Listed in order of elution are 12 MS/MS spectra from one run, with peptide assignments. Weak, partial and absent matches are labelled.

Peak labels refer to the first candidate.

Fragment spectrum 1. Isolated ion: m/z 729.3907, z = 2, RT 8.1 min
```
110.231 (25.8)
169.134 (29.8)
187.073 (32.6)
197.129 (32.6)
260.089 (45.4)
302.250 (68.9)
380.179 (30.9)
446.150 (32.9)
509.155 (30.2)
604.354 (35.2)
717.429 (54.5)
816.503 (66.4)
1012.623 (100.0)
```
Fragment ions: {"y_5": 604.354, "y_6 +I": 717.429}
Peptide matches: {"M[Oxidation]HGAGTPAISSRVR with an M+2 precursor": "45%"}

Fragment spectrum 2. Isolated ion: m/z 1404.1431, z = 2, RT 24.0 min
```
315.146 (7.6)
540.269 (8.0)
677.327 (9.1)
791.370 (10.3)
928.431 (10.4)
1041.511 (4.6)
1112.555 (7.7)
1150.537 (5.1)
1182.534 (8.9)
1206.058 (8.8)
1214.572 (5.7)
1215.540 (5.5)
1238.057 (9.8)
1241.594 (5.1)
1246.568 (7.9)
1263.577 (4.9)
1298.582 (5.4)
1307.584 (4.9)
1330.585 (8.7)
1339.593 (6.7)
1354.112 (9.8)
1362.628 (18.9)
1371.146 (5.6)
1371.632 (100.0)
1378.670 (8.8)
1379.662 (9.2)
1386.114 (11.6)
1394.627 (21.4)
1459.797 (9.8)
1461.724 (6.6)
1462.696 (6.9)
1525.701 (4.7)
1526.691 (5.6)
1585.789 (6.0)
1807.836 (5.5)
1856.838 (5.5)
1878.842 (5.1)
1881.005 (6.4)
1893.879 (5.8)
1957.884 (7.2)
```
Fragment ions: {"y_4": 540.269, "y_5 +H": 677.327, "y_6 +N": 791.370, "y_7 +H": 928.431, "y_8 +L": 1041.511, "y_9 +A": 1112.555, "y_10 +E": 1241.594, "y_12 +M[Oxidation]H": 1525.701, "b_2 +WQ": 315.146, "parent-NH3 2+": 1394.627}
Peptide matches: {"WQQGTTFTC[Carbamidomethyl]AVM[Oxidation]HEALHNHYTEK with an M+2 precursor": "85%", "WQQ[Deamidated]GTTFTC[Carbamidomethyl]AVM[Oxidation]HEALHNHYTEK with an M+1 precursor": "5%"}
Deamidation and a 13C precursor both add about 1 Da.

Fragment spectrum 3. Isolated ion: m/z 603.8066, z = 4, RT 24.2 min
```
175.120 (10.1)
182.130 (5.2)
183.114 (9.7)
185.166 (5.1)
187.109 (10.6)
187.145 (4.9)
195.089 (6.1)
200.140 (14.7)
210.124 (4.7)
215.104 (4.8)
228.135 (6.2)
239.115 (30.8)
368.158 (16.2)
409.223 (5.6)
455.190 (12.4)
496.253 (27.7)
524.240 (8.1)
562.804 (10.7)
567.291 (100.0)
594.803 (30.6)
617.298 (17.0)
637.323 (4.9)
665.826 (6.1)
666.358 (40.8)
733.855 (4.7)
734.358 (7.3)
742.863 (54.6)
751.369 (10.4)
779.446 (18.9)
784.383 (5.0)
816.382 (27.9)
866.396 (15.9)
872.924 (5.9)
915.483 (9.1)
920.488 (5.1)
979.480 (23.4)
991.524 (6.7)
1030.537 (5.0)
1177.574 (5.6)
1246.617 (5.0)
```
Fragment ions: {"y_1 +R": 175.120, "y_3 +YA": 409.223, "y_4 +S": 496.253, "y_5 +A": 567.291, "y_6 +V": 666.358, "y_7 +L": 779.446, "b_2 +TH": 239.115, "b_3 +E": 368.158, "b_4 +S": 455.190, "b_12 2+": 617.298, "b_13 2+ +P": 665.826, "b_15 2+ +PG": 742.863, "b_16 2+ +M[Oxidation]": 816.382, "b_17 2+ +L": 872.924, "b_15-H2O 2+": 733.855, "b_15-H2O 2+ M+1": 734.358}
Peptide matches: {"THESPTVTVHSGPPGM[Oxidation]LVASYAR with an M+2 precursor": "70%", "THESPTVTVHSGPP[Oxidation]GMLVASYAR with an M+2 precursor": "25%"}
Same sequence; the site is what is uncertain.

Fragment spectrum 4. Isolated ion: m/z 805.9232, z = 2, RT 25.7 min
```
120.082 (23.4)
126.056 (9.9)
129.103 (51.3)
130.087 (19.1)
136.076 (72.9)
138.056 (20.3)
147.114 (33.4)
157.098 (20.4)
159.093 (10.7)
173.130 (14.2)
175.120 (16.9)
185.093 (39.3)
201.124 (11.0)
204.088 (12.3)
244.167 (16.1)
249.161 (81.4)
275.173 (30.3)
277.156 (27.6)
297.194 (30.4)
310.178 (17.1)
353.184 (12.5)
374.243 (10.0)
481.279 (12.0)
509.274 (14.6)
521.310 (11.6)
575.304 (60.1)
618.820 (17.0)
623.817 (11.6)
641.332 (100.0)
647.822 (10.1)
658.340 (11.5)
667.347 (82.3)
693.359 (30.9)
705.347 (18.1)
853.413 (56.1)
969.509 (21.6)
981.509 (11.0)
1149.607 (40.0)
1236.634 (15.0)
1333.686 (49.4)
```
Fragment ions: {"y_1 +K": 147.114, "y_2 +Y": 310.178, "y_5 +PSF": 641.332, "y_7 +PD": 853.413, "y_8 +K": 981.509, "y_10 +PA": 1149.607, "y_10 2+": 575.304, "y_11 +S": 1236.634, "y_11 2+": 618.820, "y_12 +P": 1333.686, "y_12 2+": 667.347, "b_2 +YL": 277.156, "b_9": 969.509, "y_1-H2O": 129.103, "y_1-NH3": 130.087, "y_12-H2O 2+": 658.340, "a_2": 249.161, "internal-PS-CO": 157.098, "internal-PS": 185.093, "internal-PAK": 297.194, "internal-PSPA": 353.184, "internal-PSPAK": 481.279, "internal-PAKPD": 509.274, "imm(F)": 120.082, "imm(Y)": 136.076}
Peptide matches: {"YLPSPAKPDPSFYK with an M+1 precursor": "99%"}

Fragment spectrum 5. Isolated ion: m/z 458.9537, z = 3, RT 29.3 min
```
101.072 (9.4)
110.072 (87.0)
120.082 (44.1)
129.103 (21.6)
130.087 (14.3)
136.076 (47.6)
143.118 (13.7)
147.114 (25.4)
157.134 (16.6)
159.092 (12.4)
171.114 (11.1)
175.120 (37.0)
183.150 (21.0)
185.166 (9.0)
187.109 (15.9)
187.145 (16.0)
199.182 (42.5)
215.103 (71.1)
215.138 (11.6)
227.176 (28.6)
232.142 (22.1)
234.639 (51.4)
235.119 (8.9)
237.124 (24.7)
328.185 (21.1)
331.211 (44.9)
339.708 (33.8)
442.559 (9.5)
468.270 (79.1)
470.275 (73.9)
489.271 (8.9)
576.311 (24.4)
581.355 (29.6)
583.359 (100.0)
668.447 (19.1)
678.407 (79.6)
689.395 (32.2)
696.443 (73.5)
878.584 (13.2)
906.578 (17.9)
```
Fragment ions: {"y_1 +R": 175.120, "y_2 +G": 232.142, "y_3 +V": 331.211, "y_4 +H": 468.270, "y_4 2+": 234.639, "y_5 +L": 581.355, "y_6 +P": 678.407, "y_6 2+": 339.708, "b_4": 470.275, "b_5 +L": 583.359, "b_6 +L": 696.443, "b_8 +PL": 906.578, "b_2-NH3 2+": 120.082, "a_6": 668.447, "a_8": 878.584, "internal-VD-CO": 187.109, "internal-LL-CO": 199.182, "internal-VD": 215.103, "internal-LL": 227.176, "internal-VDL": 328.185, "imm(H)": 110.072}
Peptide matches: {"VRVDLLPLHVGR with an M+1 precursor": "99%"}

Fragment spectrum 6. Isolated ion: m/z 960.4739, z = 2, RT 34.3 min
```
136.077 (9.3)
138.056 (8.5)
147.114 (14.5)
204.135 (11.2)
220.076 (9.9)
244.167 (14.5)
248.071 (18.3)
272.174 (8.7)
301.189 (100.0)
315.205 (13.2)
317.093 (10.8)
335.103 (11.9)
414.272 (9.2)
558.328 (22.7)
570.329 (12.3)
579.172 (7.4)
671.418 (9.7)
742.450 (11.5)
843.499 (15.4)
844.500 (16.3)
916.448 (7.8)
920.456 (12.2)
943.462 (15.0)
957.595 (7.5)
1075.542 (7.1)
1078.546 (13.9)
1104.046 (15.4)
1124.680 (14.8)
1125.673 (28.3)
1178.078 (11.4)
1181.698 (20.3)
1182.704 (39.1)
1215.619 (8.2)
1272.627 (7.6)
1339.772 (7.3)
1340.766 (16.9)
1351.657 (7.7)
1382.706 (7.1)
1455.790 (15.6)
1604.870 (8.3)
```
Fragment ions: {"y_1 +K": 147.114, "y_2 +G": 204.135, "y_3 +P": 301.189, "y_4 +L": 414.272, "y_6 +GS": 558.328, "y_7 +L": 671.418, "y_8 +A": 742.450, "y_9 +T": 843.499, "y_12 +PAL": 1124.680, "y_13 +G": 1181.698, "y_15 +GT": 1339.772, "b_2 +C[Carbamidomethyl]S": 248.071, "b_3 +S": 335.103, "b_5 +ED": 579.172, "b_3-H2O": 317.093, "a_2": 220.076, "y_9 M+1": 844.500, "y_13 M+1": 1182.704, "y_15 M+1": 1340.766}
Peptide matches: {"C[Carbamidomethyl]SSEDGTGPALTALGSLPGK with an M+2 precursor": "99%"}

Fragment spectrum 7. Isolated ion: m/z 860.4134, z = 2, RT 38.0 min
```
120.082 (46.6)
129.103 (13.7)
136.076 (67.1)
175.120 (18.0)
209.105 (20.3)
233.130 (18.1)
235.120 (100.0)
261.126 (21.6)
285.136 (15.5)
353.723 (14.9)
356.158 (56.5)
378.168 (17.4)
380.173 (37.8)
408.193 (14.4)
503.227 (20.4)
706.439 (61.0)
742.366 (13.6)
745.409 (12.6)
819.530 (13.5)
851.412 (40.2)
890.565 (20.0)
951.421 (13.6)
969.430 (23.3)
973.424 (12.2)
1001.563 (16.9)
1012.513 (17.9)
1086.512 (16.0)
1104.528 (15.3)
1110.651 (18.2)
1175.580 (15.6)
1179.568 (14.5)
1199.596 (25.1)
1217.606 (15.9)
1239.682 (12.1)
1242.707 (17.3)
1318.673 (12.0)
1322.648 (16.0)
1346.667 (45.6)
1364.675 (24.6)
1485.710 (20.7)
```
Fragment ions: {"y_3 +HAE": 356.158, "y_4 +F": 503.227, "y_9": 1012.513, "y_10 +Y": 1175.580, "y_11 +F": 1322.648, "y_12 +Y": 1485.710, "b_2 +HP": 235.120, "b_9": 1104.528, "b_10 +L": 1217.606, "b_11 +F": 1364.675, "b_3-H2O": 380.173, "b_8-H2O": 973.424, "b_9-H2O": 1086.512, "b_10-H2O": 1199.596, "b_11-H2O": 1346.667, "b_12-H2O 2+": 742.366, "parent-H2O 2+": 851.412, "internal-HA": 209.105, "internal-PY-CO": 233.130, "internal-PY": 261.126, "internal-FH": 285.136, "internal-PYF": 408.193, "imm(F)": 120.082, "imm(Y)": 136.076}
Peptide matches: {"HPYFYGPELLFHAE": "99%"}

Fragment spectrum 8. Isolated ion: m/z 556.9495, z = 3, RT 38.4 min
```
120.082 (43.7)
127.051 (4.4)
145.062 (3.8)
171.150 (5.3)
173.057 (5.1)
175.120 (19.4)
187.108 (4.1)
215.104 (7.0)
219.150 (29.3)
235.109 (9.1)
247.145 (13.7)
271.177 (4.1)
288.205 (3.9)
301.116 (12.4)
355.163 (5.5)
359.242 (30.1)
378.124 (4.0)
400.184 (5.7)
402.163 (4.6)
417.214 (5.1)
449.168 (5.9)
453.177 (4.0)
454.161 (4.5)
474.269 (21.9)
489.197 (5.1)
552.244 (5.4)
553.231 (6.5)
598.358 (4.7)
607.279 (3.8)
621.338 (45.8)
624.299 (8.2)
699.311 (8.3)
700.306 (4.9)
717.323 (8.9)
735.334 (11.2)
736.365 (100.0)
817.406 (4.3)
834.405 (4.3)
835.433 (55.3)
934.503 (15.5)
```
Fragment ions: {"y_1 +R": 175.120, "y_2 +I": 288.205, "y_3 +A": 359.242, "y_4 +D": 474.269, "y_5 +F": 621.338, "y_6 +D": 736.365, "y_7 +V": 835.433, "y_8 +V": 934.503, "b_2 +VF": 247.145, "b_6": 607.279, "b_7 +Q": 735.334, "b_8 +V": 834.405, "y_2-NH3": 271.177, "b_4-H2O": 417.214, "b_7-H2O": 717.323, "a_2": 219.150, "internal-N[Deamidated]G-CO": 145.062, "internal-N[Deamidated]G": 173.057, "internal-VD-CO": 187.108, "internal-VD": 215.104, "internal-FS": 235.109, "internal-N[Deamidated]GQ": 301.116, "internal-N[Deamidated]GQV": 400.184, "internal-TN[Deamidated]GQ": 402.163, "internal-DFDA": 449.168, "imm(F)": 120.082}
Peptide matches: {"VFSTN[Deamidated]GQVVDFDAIR": "90%"}

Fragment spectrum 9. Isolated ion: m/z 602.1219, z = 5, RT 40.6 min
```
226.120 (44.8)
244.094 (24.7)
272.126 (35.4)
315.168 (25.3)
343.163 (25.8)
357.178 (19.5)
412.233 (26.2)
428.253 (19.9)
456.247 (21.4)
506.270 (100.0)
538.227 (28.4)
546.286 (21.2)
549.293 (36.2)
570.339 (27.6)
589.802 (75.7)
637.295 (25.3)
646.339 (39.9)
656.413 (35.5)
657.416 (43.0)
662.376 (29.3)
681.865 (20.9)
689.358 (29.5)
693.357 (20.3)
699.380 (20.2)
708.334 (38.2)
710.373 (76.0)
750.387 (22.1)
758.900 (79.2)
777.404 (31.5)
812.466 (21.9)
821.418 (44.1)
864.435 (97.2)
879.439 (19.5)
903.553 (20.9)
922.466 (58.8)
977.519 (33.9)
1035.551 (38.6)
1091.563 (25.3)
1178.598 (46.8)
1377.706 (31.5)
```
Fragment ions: {"y_3 +AH[Carbamidomethyl]K": 412.233, "y_4 +H": 549.293, "y_5 +L": 662.376, "y_6 +D": 777.404, "y_7 +S": 864.435, "y_8 +L": 977.519, "y_9 +N": 1091.563, "y_9 2+": 546.286, "y_10 +S": 1178.598, "y_10 2+": 589.802, "y_11 2+ +L": 646.339, "y_12 2+ +A": 681.865, "y_13 2+ +G": 710.373, "y_14 2+ +P": 758.900, "y_14 3+": 506.270, "b_3 +VGD": 272.126, "b_4 +A": 343.163, "b_5 +L": 456.247, "b_14": 1377.706, "b_14 2+": 689.358, "y_14-NH3 2+": 750.387, "a_4": 315.168, "a_5": 428.253, "internal-PGA": 226.120, "internal-GDA": 244.094, "internal-GDAL": 357.178}
Peptide matches: {"VGDALTLAVGHLDDLPGALSNLSDLHAH[Carbamidomethyl]K": "55%", "VGDALTLAVGHLDDLPGALSNLSDLHAHK[Carbamidomethyl]": "10%", "VGDALTLAVGHLDDLPGALSNLSDLH[Carbamidomethyl]AHK": "5%"}
Same sequence; the site is what is uncertain.

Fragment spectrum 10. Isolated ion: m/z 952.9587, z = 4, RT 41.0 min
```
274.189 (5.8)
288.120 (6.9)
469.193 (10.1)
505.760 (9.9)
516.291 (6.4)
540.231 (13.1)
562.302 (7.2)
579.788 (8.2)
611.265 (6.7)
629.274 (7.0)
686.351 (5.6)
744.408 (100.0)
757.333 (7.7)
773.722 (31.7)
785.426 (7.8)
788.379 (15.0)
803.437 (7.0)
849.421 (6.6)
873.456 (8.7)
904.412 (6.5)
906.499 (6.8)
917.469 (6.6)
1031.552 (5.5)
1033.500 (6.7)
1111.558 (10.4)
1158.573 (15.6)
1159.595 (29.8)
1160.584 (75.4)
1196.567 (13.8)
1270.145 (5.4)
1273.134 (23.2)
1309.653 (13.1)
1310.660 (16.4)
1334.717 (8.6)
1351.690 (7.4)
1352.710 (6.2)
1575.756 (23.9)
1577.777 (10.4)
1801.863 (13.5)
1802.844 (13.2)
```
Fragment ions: {"y_2 +VR": 274.189, "y_6": 744.408, "y_9 +SSD": 1033.500, "y_10 +Y": 1196.567, "y_11 +I": 1309.653, "y_19 2+": 1111.558, "y_20 3+ +P": 773.722, "y_22 2+ +PE": 1273.134, "b_6": 629.274, "b_7 +Q": 757.333, "b_8 +F": 904.412, "b_4-H2O": 469.193, "b_5-H2O": 540.231, "b_6-H2O": 611.265, "internal-TAD": 288.120, "y_11 M+1": 1310.660}
Peptide matches: {"EIEDAAQFATADPEPPLEELGHHIYSSDPPFEVR with an M+2 precursor": "90%"}

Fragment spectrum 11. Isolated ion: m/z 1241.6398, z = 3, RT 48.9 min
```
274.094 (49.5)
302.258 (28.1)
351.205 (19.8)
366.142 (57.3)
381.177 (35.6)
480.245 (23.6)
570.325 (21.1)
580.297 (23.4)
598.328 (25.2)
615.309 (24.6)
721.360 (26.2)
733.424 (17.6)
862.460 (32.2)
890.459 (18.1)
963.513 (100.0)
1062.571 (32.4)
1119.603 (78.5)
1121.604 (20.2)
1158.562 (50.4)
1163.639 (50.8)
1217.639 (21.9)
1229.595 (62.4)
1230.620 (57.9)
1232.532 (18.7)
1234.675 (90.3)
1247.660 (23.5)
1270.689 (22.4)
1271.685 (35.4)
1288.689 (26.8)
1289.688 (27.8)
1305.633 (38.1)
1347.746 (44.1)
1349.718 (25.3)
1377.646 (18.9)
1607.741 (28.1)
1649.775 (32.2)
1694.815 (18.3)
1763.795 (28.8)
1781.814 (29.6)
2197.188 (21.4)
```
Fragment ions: {"y_7": 733.424, "y_8 +E": 862.460, "y_9 +T": 963.513, "y_10 +V": 1062.571, "y_11 +T": 1163.639, "y_12 +A": 1234.675, "y_13 +L": 1347.746, "b_11": 1232.532, "b_14 +VYL": 1607.741, "b_16 +SS": 1781.814, "y_12-NH3": 1217.639, "b_16-H2O": 1763.795, "internal-PGPV": 351.205, "internal-PGPVE": 480.245}
Peptide matches: {"VMEFSDGLSEHVYLSSPGPVEILATVTESLTGISR with an M+2 precursor": "90%"}

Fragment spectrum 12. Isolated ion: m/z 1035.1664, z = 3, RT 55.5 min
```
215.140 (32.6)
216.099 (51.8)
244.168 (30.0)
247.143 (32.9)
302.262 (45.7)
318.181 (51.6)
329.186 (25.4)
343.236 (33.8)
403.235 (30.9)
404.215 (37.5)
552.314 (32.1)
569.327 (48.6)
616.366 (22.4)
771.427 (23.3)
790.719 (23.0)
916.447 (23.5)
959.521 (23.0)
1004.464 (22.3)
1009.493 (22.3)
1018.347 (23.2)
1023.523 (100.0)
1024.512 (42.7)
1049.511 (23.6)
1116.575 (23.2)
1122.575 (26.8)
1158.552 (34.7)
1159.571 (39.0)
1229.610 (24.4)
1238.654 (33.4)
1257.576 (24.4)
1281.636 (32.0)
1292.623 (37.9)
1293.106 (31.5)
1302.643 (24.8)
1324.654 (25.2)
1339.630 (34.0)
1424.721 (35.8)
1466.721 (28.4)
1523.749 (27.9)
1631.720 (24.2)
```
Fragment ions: {"y_4": 404.215, "y_6 +LV": 616.366, "y_12": 1339.630, "y_14 +YE": 1631.720, "y_3-H2O": 329.186}
Peptide matches: {"DVSLFFSFTTVVQYEC[Carbamidomethyl]DEGYVLVGEAK with an M+1 precursor": "60%"}

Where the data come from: organism=Equus caballus. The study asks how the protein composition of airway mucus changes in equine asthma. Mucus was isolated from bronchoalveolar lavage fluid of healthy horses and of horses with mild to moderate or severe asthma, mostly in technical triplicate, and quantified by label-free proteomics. The sample: material: airway mucus from bronchoalveolar lavage fluid; extract: Alcian Blue precipitated mucus pellet, FASP tryptic digest. The proteins were cleaved with trypsin. Fragmentation: HCD; instrument: Q Exactive HF.